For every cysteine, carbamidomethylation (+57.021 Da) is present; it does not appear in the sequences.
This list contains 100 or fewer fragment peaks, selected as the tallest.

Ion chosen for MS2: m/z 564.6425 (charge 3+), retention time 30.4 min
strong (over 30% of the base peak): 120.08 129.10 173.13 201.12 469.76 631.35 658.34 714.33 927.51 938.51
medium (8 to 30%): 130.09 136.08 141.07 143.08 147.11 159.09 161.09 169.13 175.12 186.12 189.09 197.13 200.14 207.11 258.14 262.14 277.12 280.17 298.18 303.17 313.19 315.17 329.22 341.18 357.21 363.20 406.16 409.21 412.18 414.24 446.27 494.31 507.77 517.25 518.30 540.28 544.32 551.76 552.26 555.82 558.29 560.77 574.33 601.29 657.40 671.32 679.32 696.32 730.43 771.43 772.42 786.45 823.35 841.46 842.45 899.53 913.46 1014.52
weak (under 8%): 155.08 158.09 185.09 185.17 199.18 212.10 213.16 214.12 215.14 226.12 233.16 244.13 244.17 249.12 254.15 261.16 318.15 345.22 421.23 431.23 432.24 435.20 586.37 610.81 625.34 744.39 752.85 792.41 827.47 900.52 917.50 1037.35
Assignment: SLNVSGPVPPYSPHLK
Estimated confidence: 0.99
Molecular formula: C78H122N20O22
Theoretical neutral mass: 1690.9043 Da
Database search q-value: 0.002
Residues the ladder does not order: S1-L2, V4-G6, P7-V8, P10-S12, P13-L15
Ion assignments: {"173.13": "a2", "469.76": "y8^2", "938.51": "y8", "129.10": "y1-18", "201.12": "b2", "136.08": "imm. Y", "841.46": "y7", "147.11": "y1", "315.17": "b3", "679.32": "internal-PPYSPH", "494.31": "y4", "540.28": "b6-18", "558.29": "b6", "341.18": "internal-VSGP", "130.09": "y1-17", "421.23": "y7^2", "244.13": "internal-VSG", "254.15": "internal-GPV", "226.12": "internal-VSG-18"}

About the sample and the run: The origin of the sample is Arabidopsis thaliana. Thylakoids from rosettes solubilised with digitonin, fractions pelleted by differential centrifugation; short SDS-PAGE, in-gel trypsin digestion; C18 nanoLC 60 min gradient, Q Exactive HF data-dependent MS/MS, iRT peptides spiked. Enzyme used for proteolysis: trypsin. MS2 fragmentation method: HCD.